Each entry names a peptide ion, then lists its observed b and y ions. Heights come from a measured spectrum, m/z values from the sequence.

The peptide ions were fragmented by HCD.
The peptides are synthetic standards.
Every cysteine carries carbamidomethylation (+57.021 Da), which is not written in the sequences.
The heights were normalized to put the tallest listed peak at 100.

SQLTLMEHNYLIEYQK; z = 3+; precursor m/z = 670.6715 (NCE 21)
  147.113	1 = y(1)
  216.098	44 = b(2)
  275.171	1 = y(2)
  329.182	11 = b(3)
  340.684	1 = y(5)^2
  397.226	1 = y(6)^2
  430.230	3 = b(4)
  438.235	1 = y(3)
  470.731	1 = b(8)^2
  527.753	1 = b(9)^2
  543.314	1 = b(5)
  567.277	3 = y(4)
  604.309	2 = y(9)^2
  609.285	3 = b(10)^2
  665.827	3 = b(11)^2
  668.830	3 = y(10)^2
  680.361	8 = y(5)
  722.369	1 = b(12)^2
  734.350	11 = y(11)^2
  790.893	14 = y(12)^2
  793.445	3 = y(6)
  841.416	50 = y(13)^2
  897.958	100 = y(14)^2
  940.456	1 = b(8)
  956.509	1 = y(7)
  1054.499	1 = b(9)
  1070.552	1 = y(8)
  1217.562	1 = b(10)

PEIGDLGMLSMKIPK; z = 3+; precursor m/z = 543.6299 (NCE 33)
  147.113	17 = y(1)
  227.103	69 = b(2)
  243.176	1 = y(4)^2
  244.166	100 = y(2)
  308.696	3 = y(5)^2
  340.187	18 = b(3)
  352.212	14 = y(6)^2
  357.250	16 = y(3)
  408.754	15 = y(7)^2
  474.274	5 = y(8)^2
  485.345	12 = y(4)
  502.785	8 = y(9)^2
  512.235	49 = b(5)
  559.327	10 = y(10)^2
  616.385	17 = y(5)
  616.841	3 = y(11)^2
  625.319	5 = b(6)
  645.351	17 = y(12)^2
  682.341	47 = b(7)
  693.362	5 = b(13)^2
  701.893	19 = y(13)^2
  703.417	66 = y(6)
  741.888	1 = b(14)^2
  766.415	6 = y(14)^2
  813.381	23 = b(8)
  816.501	34 = y(7)
  926.465	3 = b(9)
  947.542	6 = y(8)
  1004.563	15 = y(9)
  1013.497	3 = b(10)
  1117.647	3 = y(10)
  1144.538	2 = b(11)
  1232.674	1 = y(11)
  1272.633	1 = b(12)
  1289.696	6 = y(12)

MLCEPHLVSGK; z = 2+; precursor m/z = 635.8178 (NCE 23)
  147.113	3 = y(1)
  204.134	9 = y(2)
  245.132	36 = b(2)
  291.166	34 = y(3)
  390.235	15 = y(4)
  405.162	30 = b(3)
  503.319	8 = y(5)
  513.755	100 = y(9)^2
  534.205	27 = b(4)
  570.298	33 = y(10)^2
  640.378	4 = y(6)
  737.430	82 = y(7)
  768.317	6 = b(6)
  866.473	32 = y(8)
  881.401	11 = b(7)
  980.469	24 = b(8)
  1026.504	80 = y(9)
  1067.501	7 = b(9)
  1124.523	3 = b(10)
  1139.588	7 = y(10)

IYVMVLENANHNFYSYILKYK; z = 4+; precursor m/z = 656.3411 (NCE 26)
  147.113	12 = y(1)
  277.155	94 = b(2)
  310.176	9 = y(2)
  376.223	17 = b(3)
  507.264	9 = b(4)
  551.355	10 = y(4)
  592.302	7 = y(14)^3
  606.332	9 = b(5)
  664.439	7 = y(5)
  673.011	19 = y(16)^3
  706.034	32 = y(17)^3
  749.714	52 = y(18)^3
  782.737	100 = y(19)^3
  830.928	14 = y(13)^2
  837.091	28 = y(20)^3
  848.459	7 = b(7)
  887.949	25 = y(14)^2
  914.535	14 = y(7)
  952.471	26 = y(15)^2
  1009.013	58 = y(16)^2
  1058.547	49 = y(17)^2
  1077.598	8 = y(8)
  1124.067	24 = y(18)^2

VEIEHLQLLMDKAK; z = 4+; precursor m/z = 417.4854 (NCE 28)
  147.113	6 = y(1)
  173.626	2 = y(3)^2
  218.150	9 = y(2)
  229.118	23 = b(2)
  231.140	1 = y(4)^2
  296.660	8 = y(5)^2
  304.656	1 = b(5)^2
  342.202	1 = b(3)
  346.245	15 = y(3)
  353.202	10 = y(6)^2
  361.198	1 = b(6)^2
  399.566	3 = y(10)^3
  409.744	4 = y(7)^2
  425.227	6 = b(7)^2
  442.580	2 = y(11)^3
  461.272	33 = y(4)
  473.773	2 = y(8)^2
  480.274	15 = y(12)^3
  481.769	1 = b(8)^2
  523.289	2 = y(13)^3
  530.315	4 = y(9)^2
  592.312	100 = y(5)
  598.845	17 = y(10)^2
  608.304	2 = b(5)
  663.366	18 = y(11)^2
  705.396	37 = y(6)
  719.908	2 = y(12)^2
  721.388	3 = b(6)
  818.480	13 = y(7)
  849.446	7 = b(7)
  946.539	3 = y(8)
  962.531	4 = b(8)
  1059.623	3 = y(9)

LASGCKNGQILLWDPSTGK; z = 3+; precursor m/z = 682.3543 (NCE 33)
  147.113	4 = y(1)
  185.128	18 = b(2)
  204.134	4 = y(2)
  305.182	10 = y(3)
  309.157	1 = b(6)^2
  392.214	5 = y(4)
  458.719	11 = b(9)^2
  489.267	100 = y(5)
  515.261	8 = b(10)^2
  571.803	1 = b(11)^2
  604.294	21 = y(6)
  617.308	3 = b(6)
  788.372	3 = b(8)
  790.373	40 = y(7)
  887.451	1 = y(16)^2
  903.457	31 = y(8)
  916.431	30 = b(9)
  930.967	4 = y(17)^2
  966.486	1 = y(18)^2
  1016.541	15 = y(9)
  1029.515	13 = b(10)
  1129.625	3 = y(10)
  1142.599	3 = b(11)
  1255.683	1 = b(12)
  1428.748	1 = y(13)

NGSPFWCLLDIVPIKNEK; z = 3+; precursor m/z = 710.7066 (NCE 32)
  147.113	10 = y(1)
  172.072	37 = b(2)
  259.104	21 = b(3)
  364.719	19 = y(6)^2
  390.198	14 = y(3)
  470.795	3 = y(8)^2
  518.293	15 = y(4)
  631.377	5 = y(5)
  721.408	9 = y(12)^2
  728.430	100 = y(6)
  814.447	22 = y(13)^2
  827.499	21 = y(7)
  887.982	12 = y(14)^2
  927.982	3 = b(16)^2
  936.508	39 = y(15)^2
  940.583	11 = y(8)
  980.024	4 = y(16)^2
  1055.609	21 = y(9)
  1168.694	12 = y(10)
  1281.778	10 = y(11)
  1441.808	11 = y(12)

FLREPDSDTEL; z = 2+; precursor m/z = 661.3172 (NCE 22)
  132.102	12 = y(1)
  261.145	11 = y(2)
  362.192	6 = y(3)
  417.261	8 = b(3)
  480.725	9 = b(8)^2
  531.241	35 = y(9)^2
  531.249	35 = b(9)^2
  546.303	12 = b(4)
  564.251	3 = y(5)
  587.783	8 = y(10)^2
  595.770	100 = b(10)^2
  758.383	10 = b(6)
  776.331	5 = y(7)
  845.415	8 = b(7)
  905.373	3 = y(8)
  960.442	32 = b(8)
  1061.475	58 = y(9)
  1061.490	58 = b(9)
  1174.559	2 = y(10)
  1190.532	32 = b(10)

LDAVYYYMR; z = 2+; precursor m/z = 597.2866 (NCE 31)
  175.119	7 = y(1)
  229.118	48 = b(2)
  300.155	42 = b(3)
  306.159	4 = y(2)
  399.224	4 = b(4)
  469.223	10 = y(3)
  562.287	1 = b(5)
  632.286	28 = y(4)
  795.349	100 = y(5)
  894.418	24 = y(6)
  965.455	40 = y(7)
  1080.482	23 = y(8)

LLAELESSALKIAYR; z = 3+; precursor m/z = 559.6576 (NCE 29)
  175.119	4 = y(1)
  227.175	24 = b(2)
  298.213	3 = b(3)
  338.182	2 = y(2)
  409.219	5 = y(3)
  427.255	2 = b(4)
  461.279	1 = y(8)^2
  504.795	8 = y(9)^2
  522.303	5 = y(4)
  569.317	8 = y(10)^2
  625.859	22 = y(11)^2
  650.398	5 = y(5)
  669.382	1 = b(6)
  690.380	18 = y(12)^2
  725.899	100 = y(13)^2
  763.482	4 = y(6)
  782.441	16 = y(14)^2
  834.520	4 = y(7)
  914.483	1 = b(9)
  921.552	5 = y(8)
  1008.584	7 = y(9)
  1137.626	3 = y(10)
  1250.710	2 = y(11)

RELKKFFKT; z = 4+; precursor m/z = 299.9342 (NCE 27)
  120.066	16 = y(1)
  248.160	13 = y(2)
  264.169	2 = b(4)^2
  271.652	3 = y(4)^2
  286.151	100 = b(2)
  304.529	23 = y(7)^3
  328.216	12 = b(5)^2
  335.700	6 = y(5)^2
  359.890	13 = b(8)^3
  395.229	9 = y(3)
  399.235	14 = b(3)
  399.747	15 = y(6)^2
  401.750	7 = b(6)^2
  475.285	11 = b(7)^2
  527.330	19 = b(4)
  542.297	10 = y(4)
  655.425	5 = b(5)
  670.392	7 = y(5)

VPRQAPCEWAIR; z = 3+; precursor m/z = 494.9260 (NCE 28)
  175.119	8 = y(1)
  197.128	2 = b(2)
  241.148	3 = b(4)^2
  273.163	4 = y(4)^2
  276.666	11 = b(5)^2
  288.203	7 = y(2)
  325.193	8 = b(6)^2
  337.685	1 = y(5)^2
  353.230	1 = b(3)
  359.240	29 = y(3)
  405.208	9 = b(7)^2
  417.700	1 = y(6)^2
  466.226	34 = y(7)^2
  469.729	13 = b(8)^2
  481.288	5 = b(4)
  501.745	1 = y(8)^2
  545.319	50 = y(4)
  552.325	39 = b(5)
  562.769	3 = b(9)^2
  598.287	2 = b(10)^2
  643.825	13 = y(10)^2
  649.378	1 = b(6)
  654.830	1 = b(11)^2
  674.362	34 = y(5)
  692.351	100 = y(11)^2
  809.409	4 = b(7)
  834.393	15 = y(6)
  931.445	10 = y(7)
  938.451	8 = b(8)
  1002.483	1 = y(8)
  1130.541	1 = y(9)
  1195.568	1 = b(10)

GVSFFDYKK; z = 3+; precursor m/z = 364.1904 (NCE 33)
  147.113	100 = y(1)
  157.097	45 = b(2)
  219.639	12 = y(3)^2
  275.208	78 = y(2)
  350.687	12 = y(5)^2
  438.271	79 = y(3)
  553.298	50 = y(4)
  700.366	74 = y(5)